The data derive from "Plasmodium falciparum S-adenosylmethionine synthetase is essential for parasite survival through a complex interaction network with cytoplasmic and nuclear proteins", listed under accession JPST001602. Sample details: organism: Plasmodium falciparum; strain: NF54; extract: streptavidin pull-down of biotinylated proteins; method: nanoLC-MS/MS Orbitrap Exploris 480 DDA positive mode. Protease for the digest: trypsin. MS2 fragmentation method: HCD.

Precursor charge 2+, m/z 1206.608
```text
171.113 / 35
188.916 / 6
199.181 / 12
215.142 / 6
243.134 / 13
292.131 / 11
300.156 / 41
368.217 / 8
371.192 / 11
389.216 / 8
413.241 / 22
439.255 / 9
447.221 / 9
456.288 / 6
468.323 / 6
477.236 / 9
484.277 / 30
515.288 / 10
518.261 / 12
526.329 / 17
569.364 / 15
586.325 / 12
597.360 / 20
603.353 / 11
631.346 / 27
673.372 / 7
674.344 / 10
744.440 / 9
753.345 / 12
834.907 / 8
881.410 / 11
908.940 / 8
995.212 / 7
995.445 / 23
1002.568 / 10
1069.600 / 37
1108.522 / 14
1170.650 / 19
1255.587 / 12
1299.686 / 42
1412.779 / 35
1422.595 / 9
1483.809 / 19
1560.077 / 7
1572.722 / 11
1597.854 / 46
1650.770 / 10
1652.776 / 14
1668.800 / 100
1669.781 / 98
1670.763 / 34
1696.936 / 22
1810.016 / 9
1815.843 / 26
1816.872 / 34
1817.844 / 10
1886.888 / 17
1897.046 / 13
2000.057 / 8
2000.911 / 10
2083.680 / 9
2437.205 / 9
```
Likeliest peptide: GLEILAFPTSQFLNQEFDNTK
Est. probability: 0.99
Modifications: none; Monoisotopic mass: 2411.2009 Da; Intensity explained: 35%; Bond coverage: 12 of 20; Neutral mass: 2411.201 Da; Stretches of unproven order: G1-L2, P8-Q11, E16-F17, D18-K21
Assignments:
  171.113 b2
  300.156 b3
  413.241 b4
  477.236 y4
  526.329 b5
  569.364 a6
  597.360 b6
  744.440 b7
  753.345 y6
  834.907 y14++
  881.410 y7
  995.445 y8
  1108.522 y9
  1255.587 y10
  1650.770 y14-H2O
  1668.800 y14
  1815.843 y15
  1886.888 y16